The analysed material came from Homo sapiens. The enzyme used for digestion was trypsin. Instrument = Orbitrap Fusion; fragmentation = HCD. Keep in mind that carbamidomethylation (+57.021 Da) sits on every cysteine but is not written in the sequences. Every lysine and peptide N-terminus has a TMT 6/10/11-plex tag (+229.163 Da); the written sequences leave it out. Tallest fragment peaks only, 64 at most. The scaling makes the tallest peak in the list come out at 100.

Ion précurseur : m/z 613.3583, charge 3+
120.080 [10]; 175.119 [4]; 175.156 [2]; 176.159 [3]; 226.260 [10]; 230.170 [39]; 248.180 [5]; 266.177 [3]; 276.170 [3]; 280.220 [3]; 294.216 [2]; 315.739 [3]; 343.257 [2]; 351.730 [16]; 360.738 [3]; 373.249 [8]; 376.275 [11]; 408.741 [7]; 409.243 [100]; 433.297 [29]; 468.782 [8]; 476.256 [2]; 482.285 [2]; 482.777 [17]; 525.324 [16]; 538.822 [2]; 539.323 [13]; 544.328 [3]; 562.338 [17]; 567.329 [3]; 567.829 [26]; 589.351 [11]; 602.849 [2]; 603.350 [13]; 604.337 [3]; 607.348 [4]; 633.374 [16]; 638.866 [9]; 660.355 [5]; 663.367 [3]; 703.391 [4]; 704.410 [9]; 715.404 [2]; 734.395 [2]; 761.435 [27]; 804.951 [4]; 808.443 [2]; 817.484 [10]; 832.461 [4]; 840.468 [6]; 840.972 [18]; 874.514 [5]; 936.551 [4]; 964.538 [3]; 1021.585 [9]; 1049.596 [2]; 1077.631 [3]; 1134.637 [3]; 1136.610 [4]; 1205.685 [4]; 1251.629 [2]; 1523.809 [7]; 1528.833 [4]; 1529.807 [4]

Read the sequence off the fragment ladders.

For the precursor at m/z 613.3583 in charge state 3+, the neutral mass is 1837.053 Da.

y ladder as read from the C-terminus, with water plus a proton (19.018) as the base:
y1 376.275: +357.257 = K(+229.16)
y2 433.297: +57.022 = G
y3 562.338: +129.041 = E
y4 633.374: +71.036 = A
y5 704.410: +71.036 = A
y6 761.435: +57.025 = G
y7 874.514: +113.079 = L/I
y8 1021.585: +147.071 = F
y9 1136.610: +115.025 = D
y10 1251.629: +115.019 = D
Step from the last y ion to MH+: 586.43 = K(+229.16) with the terminal +229.16

b series read N-terminus first; origin at a proton (1.007):
b(n) 817.484: +816.477 = a gap of unknown composition
b(n) 964.538: +147.054 = F
b(n) 1077.631: +113.093 = L/I
b(n) 1205.685: +128.054 = a gap consistent with Q, or A + G

KDDFLGAAEGK, calculated mass 1837.055 Da, is the peptide that was matched. The masses do not tell L from I, so that choice is not read from the ladders.

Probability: 99%
Assignments: 120.080 is imm F, 230.170 is tag ion, 294.216 is b1²⁺, 351.730 is b2²⁺, 376.275 is y1, 409.243 is b3²⁺, 433.297 is y2, 482.777 is b4²⁺, 539.323 is b5²⁺, 544.328 is y3-H2O, 562.338 is y3, 567.829 is b6²⁺, 603.350 is b7²⁺, 607.348 is p-H2O³⁺, 633.374 is y4, 638.866 is b8²⁺, 703.391 is b9²⁺, 704.410 is y5, 761.435 is y6, 817.484 is b3, 874.514 is y7, 936.551 is a4, 964.538 is b4, 1021.585 is y8, 1077.631 is b5, 1136.610 is y9, 1205.685 is b7, 1251.629 is y10